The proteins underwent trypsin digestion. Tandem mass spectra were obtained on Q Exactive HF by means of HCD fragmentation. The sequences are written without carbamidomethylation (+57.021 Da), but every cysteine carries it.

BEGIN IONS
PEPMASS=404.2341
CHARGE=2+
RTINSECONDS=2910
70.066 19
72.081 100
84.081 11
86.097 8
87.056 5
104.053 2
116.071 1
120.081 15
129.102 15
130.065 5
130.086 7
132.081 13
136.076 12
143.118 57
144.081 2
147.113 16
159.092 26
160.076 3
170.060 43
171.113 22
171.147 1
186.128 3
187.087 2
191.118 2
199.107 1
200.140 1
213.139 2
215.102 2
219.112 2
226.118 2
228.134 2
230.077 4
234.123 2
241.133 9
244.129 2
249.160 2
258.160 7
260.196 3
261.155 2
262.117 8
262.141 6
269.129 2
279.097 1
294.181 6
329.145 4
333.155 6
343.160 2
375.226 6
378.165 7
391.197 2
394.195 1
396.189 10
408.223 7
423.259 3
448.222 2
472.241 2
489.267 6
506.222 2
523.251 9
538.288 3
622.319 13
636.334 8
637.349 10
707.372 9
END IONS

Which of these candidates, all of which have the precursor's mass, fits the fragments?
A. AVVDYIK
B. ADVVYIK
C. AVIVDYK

A: AVVDYIK. For the b and y ions, the match counts are 6 for A, 3 for B and 3 for C.

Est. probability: 0.98
Fragment ions:
mz,ion
147.113,y1
260.196,y2
423.259,y3
538.288,y4
637.349,y5
171.113,b2
129.102,y1-H2O
130.086,y1-NH3
143.118,a2
215.102,internal-VD
279.097,internal-DY
378.165,internal-VDY
72.081,V immonium
84.081,K-NH3 immonium
86.097,L/I immonium
136.076,Y immonium